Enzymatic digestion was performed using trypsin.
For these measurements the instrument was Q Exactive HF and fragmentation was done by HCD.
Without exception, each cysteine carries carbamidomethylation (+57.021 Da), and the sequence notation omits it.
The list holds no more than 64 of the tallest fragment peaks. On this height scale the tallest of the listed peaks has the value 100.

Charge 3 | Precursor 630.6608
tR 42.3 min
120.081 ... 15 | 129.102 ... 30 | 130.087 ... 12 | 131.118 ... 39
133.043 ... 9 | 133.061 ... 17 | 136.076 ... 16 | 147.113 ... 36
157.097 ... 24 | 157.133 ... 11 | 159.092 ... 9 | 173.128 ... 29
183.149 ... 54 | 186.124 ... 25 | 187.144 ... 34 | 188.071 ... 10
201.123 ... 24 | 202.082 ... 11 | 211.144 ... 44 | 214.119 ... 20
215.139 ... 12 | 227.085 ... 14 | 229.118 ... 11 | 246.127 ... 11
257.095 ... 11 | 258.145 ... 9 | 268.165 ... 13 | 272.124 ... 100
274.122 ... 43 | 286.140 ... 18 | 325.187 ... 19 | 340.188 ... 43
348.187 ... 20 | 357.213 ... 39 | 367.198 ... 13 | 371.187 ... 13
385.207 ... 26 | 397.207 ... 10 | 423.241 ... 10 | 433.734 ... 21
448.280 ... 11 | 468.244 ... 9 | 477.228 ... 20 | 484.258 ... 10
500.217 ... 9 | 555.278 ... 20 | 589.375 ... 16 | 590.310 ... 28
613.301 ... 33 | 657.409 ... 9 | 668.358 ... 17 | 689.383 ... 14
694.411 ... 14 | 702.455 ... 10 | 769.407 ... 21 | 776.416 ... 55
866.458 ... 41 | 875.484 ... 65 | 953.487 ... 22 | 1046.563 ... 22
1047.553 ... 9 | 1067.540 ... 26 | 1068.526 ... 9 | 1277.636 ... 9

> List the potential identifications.
ICPLEPLNSPTLSTGYK
How sure: firm

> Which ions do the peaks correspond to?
{"b2": 274.122, "int(PLE)": 340.188, "y8": 866.458, "y1": 147.113, "b5": 613.301, "y1-H2O": 129.102, "y10": 1067.540, "y7²⁺": 385.207, "y9": 953.487, "y7": 769.407, "y8²⁺": 433.734, "y5": 555.278, "int(PLN)": 325.187, "int(SPT)": 286.140, "y6": 668.358, "imm Y": 136.076, "y3": 367.198, "y1-NH3": 130.087, "a2": 246.127, "b4": 484.258, "y4": 468.244, "int(CPLE)": 500.217, "imm C(cam)": 133.043}
Probably co-isolated: VGDIVSVIENSK, charge 2, m/z 630.34; its peaks: b2 157.097, b3 272.124, y3 348.187, y4 477.228, y5 590.310, y6 689.383, y7 776.416, y8 875.484